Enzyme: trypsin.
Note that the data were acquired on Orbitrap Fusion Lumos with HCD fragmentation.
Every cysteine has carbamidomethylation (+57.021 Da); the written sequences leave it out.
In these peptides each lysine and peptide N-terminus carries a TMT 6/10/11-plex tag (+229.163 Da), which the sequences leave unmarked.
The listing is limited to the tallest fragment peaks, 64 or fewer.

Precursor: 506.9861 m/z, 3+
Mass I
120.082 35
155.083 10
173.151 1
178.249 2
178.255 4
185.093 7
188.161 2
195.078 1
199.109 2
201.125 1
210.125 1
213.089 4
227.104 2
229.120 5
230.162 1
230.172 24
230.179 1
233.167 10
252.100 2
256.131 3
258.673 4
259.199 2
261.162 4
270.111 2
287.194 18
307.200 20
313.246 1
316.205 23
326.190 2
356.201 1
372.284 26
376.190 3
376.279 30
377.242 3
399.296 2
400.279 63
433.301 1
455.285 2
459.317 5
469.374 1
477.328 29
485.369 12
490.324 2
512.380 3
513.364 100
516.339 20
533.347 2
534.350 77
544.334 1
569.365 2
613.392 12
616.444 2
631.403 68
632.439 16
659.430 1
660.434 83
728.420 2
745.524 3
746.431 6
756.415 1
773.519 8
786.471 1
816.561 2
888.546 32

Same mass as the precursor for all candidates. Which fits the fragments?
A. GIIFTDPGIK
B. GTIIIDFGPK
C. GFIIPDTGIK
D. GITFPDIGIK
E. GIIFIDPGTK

Which one? E, GIIFIDPGTK. b and y ion matches: 5 for A, 2 for B, 3 for C, 3 for D and 12 for E.

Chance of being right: 99%
Labelled peaks: 376.279 is y(1)+ | 477.328 is y(2)+ | 534.350 is y(3)+ | 631.403 is y(4)+ | 316.205 is y(4)++ | 746.431 is y(5)+ | 287.194 is b(1)+ | 400.279 is b(2)+ | 513.364 is b(3)+ | 660.434 is b(4)+ | 773.519 is b(5)+ | 888.546 is b(6)+ | 459.317 is y(2)-H2O+ | 230.162 is y(2)-H2O++ | 516.339 is y(3)-H2O+ | 258.673 is y(3)-H2O++ | 613.392 is y(4)-H2O+ | 307.200 is y(4)-H2O++ | 728.420 is y(5)-H2O+ | 259.199 is a(1)+ | 372.284 is a(2)+ | 485.369 is a(3)+ | 632.439 is a(4)+ | 745.524 is a(5)+ | 155.083 is int. PG | 185.093 is int. DP-CO | 201.125 is int. ID-CO | 213.089 is int. DP | 229.120 is int. ID | 233.167 is int. IF-CO | 256.131 is int. PGT | 261.162 is int. IF | 270.111 is int. DPG | 376.190 is int. FID | 120.082 is imm(F) | 230.172 is cleaved tag